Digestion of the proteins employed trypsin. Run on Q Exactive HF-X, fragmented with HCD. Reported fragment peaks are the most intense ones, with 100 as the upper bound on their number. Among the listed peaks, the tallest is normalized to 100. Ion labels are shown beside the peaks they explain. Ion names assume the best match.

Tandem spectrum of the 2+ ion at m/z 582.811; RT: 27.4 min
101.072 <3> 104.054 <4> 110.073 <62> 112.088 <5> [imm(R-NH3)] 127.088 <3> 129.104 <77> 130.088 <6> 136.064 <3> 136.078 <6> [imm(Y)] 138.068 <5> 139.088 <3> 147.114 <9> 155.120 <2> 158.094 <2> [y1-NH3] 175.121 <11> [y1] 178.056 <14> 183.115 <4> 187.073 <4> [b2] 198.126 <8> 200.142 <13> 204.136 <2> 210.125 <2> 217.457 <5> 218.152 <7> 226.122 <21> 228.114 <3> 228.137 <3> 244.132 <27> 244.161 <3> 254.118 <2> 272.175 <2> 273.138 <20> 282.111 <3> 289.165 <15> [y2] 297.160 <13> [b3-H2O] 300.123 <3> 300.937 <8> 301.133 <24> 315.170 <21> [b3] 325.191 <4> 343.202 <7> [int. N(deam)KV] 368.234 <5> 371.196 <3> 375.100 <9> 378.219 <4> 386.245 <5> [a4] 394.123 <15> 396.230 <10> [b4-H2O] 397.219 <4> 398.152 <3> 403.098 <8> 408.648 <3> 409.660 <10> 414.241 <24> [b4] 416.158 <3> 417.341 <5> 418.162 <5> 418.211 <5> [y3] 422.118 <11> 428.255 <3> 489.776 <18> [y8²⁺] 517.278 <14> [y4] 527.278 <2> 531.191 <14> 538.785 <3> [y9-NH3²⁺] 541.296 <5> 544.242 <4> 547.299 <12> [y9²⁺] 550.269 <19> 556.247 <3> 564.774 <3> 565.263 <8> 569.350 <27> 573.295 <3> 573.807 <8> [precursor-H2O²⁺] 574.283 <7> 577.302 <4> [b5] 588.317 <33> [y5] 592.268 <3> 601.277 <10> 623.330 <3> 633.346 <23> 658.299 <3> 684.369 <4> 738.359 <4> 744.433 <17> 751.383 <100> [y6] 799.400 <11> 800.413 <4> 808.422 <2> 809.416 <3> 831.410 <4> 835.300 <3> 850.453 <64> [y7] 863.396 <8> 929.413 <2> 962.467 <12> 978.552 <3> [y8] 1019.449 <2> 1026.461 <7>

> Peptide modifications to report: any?
Yes. Mods: deamidation on N2.

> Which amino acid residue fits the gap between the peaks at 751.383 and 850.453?
That is a gap of 99.070, so it matches valine (V) (residue mass 99.068).

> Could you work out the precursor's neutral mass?
1163.607 Da, i.e. (m/z − 1.00728) × 2.

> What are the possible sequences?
{"AN(deam)KVYAVENR": "99%"}

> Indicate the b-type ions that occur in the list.
b2, b3, b4 and b5.

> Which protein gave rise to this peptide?
Lactonase family protein (KII88_00795, A0AB35FXC4, Leuconostoc gelidum), residues 51 to 60; it is shared, with other genes numbering 1.